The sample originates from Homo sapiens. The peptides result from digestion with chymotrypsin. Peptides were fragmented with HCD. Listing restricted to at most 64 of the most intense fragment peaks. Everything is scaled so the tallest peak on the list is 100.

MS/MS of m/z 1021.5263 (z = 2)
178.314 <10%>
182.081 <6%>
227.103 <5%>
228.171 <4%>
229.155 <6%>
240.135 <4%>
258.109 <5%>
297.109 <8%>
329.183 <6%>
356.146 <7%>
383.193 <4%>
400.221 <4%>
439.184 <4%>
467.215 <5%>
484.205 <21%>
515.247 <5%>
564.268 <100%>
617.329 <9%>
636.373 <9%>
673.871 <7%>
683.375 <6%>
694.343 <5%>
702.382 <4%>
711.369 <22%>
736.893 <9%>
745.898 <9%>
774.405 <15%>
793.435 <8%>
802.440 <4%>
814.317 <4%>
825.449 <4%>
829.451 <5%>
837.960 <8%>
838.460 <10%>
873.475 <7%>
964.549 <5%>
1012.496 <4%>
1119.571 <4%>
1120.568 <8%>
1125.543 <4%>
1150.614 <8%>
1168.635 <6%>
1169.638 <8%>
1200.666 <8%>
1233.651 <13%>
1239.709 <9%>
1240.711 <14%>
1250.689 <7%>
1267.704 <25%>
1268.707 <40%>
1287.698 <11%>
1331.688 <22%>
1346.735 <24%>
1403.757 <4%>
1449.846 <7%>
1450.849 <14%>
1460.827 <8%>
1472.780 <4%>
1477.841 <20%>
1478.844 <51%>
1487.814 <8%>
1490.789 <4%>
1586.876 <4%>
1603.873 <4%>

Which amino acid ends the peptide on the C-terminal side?
It is tyrosine (Y).

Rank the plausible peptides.
KVPEEQPPNTLIGSLAADY, probability 99%

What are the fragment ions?
y1 (182.081); y2 (297.109); y4 (439.184); y13 (1331.688); b2 (228.171); b6 (711.369); b10 (1120.568); b11 (1233.651); b11^2 (617.329); b12 (1346.735); b12^2 (673.871); b13 (1403.757); b13^2 (702.382); b14 (1490.789); b14^2 (745.898); b15 (1603.873); b15^2 (802.440); b16^2 (837.960); b17^2 (873.475); y11-H2O (1119.571); b6-NH3 (694.343); b14-H2O (1472.780); b14-H2O^2 (736.893); b15-H2O^2 (793.435); b16-NH3^2 (829.451); a6 (683.375); internal-AAD (258.109); internal-NTL (329.183); internal-PEE (356.146); internal-PEEQ (484.205); internal-PPNTLI (636.373); b16^2 isotope (838.460)
Apparently also in the isolation window: QLEEISRAQLVPLPPSTY, 2+, precursor 1021.05. Ions: y4 (467.215); y5 (564.268); y7 (774.405); b10 (1168.635); b11 (1267.704); b13 (1477.841)